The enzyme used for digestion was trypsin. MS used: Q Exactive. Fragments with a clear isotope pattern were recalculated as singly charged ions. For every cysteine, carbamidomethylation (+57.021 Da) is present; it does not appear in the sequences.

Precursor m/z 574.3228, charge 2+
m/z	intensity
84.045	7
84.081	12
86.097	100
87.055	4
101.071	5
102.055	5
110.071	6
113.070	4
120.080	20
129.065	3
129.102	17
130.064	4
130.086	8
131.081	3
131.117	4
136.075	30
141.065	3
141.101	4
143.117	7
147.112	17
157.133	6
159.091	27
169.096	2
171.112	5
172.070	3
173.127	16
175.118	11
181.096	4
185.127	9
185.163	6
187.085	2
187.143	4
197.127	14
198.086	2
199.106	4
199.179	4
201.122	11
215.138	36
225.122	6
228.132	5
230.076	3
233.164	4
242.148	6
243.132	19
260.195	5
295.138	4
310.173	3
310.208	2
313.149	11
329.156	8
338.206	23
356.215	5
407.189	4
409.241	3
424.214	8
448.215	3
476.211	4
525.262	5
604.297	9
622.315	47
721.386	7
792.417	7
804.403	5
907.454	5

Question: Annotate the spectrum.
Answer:
- 84.045: imm E-H2O
- 84.081: imm K-NH3
- 86.097: imm L/I
- 87.055: imm N
- 102.055: a1
- 129.102: y1-H2O
- 130.086: y1-NH3
- 136.075: imm Y
- 143.117: AV-CO internal
- 147.112: y1
- 157.133: LA-CO internal
- 171.112: AV internal
- 181.096: PT-H2O internal
- 185.127: LA internal
- 197.127: VP internal
- 199.106: PT internal
- 215.138: a2
- 225.122: b2-H2O
- 243.132: b2
- 295.138: PTN-H2O internal
- 310.173: y2
- 313.149: PTN internal
- 338.206: b3-H2O
- 356.215: b3
- 407.189: y3-NH3
- 409.241: b4-H2O
- 424.214: y3
- 476.211: PTNY internal
- 525.262: y4
- 604.297: y5-H2O
- 622.315: y5
- 721.386: y6
- 792.417: y7

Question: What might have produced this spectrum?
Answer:
1) ELLAVPTNYK	firm

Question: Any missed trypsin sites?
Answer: Count: 0.

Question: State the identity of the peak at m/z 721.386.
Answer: The peak at m/z 721.386 is the ion y6, which here means the last 6 residues (VPTNYK), charge 1+.

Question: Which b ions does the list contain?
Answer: b2 and b3.

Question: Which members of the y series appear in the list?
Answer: y1, y2, y3, y4, y5, y6 and y7.